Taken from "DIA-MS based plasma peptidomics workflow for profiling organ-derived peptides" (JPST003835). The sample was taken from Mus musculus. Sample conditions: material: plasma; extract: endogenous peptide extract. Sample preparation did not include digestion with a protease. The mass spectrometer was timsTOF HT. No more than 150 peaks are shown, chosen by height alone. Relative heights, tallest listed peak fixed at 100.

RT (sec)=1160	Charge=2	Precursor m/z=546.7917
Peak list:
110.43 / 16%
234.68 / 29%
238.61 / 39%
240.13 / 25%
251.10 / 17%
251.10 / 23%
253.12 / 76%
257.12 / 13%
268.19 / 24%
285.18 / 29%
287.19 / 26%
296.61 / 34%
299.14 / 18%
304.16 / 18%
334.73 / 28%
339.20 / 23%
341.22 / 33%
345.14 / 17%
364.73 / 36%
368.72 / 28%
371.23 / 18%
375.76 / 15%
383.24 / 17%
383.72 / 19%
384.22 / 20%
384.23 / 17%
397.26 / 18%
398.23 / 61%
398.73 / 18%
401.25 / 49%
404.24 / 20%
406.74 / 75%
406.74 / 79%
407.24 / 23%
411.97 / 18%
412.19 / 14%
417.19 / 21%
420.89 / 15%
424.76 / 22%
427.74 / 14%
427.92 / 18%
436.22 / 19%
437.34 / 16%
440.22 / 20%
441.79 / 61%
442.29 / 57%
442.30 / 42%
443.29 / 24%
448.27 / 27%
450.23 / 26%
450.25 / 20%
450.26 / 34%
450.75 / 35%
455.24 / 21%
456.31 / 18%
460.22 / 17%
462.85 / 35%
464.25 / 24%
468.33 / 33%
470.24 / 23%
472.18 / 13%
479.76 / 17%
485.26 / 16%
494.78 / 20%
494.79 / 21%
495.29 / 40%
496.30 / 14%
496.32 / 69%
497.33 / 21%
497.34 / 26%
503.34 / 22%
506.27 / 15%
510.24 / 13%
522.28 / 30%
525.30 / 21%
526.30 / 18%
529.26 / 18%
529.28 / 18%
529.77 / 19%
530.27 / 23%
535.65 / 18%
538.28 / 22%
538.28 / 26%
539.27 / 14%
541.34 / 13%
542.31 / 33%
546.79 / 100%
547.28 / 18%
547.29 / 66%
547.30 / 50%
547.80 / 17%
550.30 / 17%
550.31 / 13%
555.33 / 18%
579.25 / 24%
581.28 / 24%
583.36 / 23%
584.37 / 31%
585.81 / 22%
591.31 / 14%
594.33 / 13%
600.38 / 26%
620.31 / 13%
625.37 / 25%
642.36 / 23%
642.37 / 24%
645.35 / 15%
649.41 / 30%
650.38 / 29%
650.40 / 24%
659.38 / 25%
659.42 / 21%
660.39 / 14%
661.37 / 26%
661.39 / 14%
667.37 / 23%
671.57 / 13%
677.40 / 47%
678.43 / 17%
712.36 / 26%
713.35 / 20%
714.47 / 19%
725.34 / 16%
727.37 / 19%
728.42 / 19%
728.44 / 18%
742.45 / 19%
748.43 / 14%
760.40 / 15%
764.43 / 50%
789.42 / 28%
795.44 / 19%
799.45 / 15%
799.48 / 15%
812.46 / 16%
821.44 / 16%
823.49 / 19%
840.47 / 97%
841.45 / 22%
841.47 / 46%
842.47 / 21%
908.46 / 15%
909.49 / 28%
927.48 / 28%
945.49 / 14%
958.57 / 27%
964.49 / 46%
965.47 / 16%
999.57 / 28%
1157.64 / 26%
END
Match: KGSKLYYSF
Confidence: 99%
Calculated monoisotopic mass: 1091.5651 Da | Mass error: +3.4 ppm | Share of listed intensity explained: 24% | Bond coverage: 6 of 8 | Precursor neutral mass: 1091.569 Da
Peak assignments: y2 at 253.12, b6++ at 339.20, b4-H2O at 383.24, b4-NH3 at 384.22, b4 at 401.25, int. LYY at 440.22, b8-H2O++ at 455.24, b8++ at 464.25, b5-H2O at 496.32, b5-H2O 13C at 497.33, parent-NH3++ at 538.28, parent++ at 546.79, parent++ 13C at 547.29, y4 at 579.25, a6 at 649.41, b6-H2O at 659.38, b6 at 677.40, a7 at 812.46, b7 at 840.47, b7 13C at 841.47, b7 13C2 at 842.47, b8-H2O at 909.49, b8 at 927.48, y8 at 964.49